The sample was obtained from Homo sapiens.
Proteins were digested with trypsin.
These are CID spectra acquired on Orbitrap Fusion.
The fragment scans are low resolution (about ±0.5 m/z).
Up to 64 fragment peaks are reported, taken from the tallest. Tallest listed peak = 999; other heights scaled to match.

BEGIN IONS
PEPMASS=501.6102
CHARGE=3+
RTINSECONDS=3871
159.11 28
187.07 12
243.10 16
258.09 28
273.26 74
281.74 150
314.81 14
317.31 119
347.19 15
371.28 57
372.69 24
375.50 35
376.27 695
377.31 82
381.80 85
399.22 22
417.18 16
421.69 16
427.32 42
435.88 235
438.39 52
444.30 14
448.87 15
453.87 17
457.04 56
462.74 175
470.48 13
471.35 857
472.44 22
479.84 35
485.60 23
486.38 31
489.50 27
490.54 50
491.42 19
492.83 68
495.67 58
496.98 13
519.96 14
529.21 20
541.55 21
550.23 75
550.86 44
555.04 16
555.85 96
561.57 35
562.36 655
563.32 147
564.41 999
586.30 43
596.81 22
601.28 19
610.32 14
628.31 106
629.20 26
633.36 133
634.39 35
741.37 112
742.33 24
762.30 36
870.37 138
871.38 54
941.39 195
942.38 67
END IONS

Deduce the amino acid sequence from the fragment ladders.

Precursor (3+) at m/z 501.6102: neutral mass 1501.809 Da.

Reading from the C-terminal end, the y series starts at water plus a proton (19.018):
y1 376.27: +357.25 = K(+229.16)
y2 562.36: +186.09 = W
y3 633.36: +71.00 = A
y4 762.30: +128.94 = E
From the end of the y ladder to the whole peptide (MH+): 740.52 = a stretch that the mass alone does not identify

For the b series, read from the N-terminus and start from a proton (1.007):
b? 529.21: +528.20 = a stretch that the mass alone does not identify
b? 628.31: +99.10 = V
b? 741.37: +113.06 = L/I
b? 870.37: +129.00 = E
b? 941.39: +71.02 = A
From the last b ion up to MH+ less water: 543.42 = a gap that may be K(+229.16) + W (this step gives no order)

These steps get as far as {528.20}VLEAWK[+229.1629], leaving the gaps open. L is written for L/I.

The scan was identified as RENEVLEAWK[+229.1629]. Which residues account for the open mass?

RENE accounts for the 528.20 gap (calc. 528.229).
Total: 1501.809 Da calculated, 1501.809 Da from the precursor.

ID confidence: 0.99
Explained peaks: 376.27 (y1), 562.36 (y2), 281.74 (y2^2), 633.36 (y3), 317.31 (y3^2), 762.30 (y4), 381.80 (y4^2), 438.39 (y5^2), 529.21 (b4), 628.31 (b5), 741.37 (b6), 371.28 (b6^2), 870.37 (b7), 435.88 (b7^2), 941.39 (b8), 471.35 (b8^2), 564.41 (b9^2), 258.09 (a2), 159.11 (imm(W)), 377.31 (y1 13C), 563.32 (y2 13C), 629.20 (b5 13C), 634.39 (y3 13C), 742.33 (b6 13C), 871.38 (b7 13C), 942.38 (b8 13C)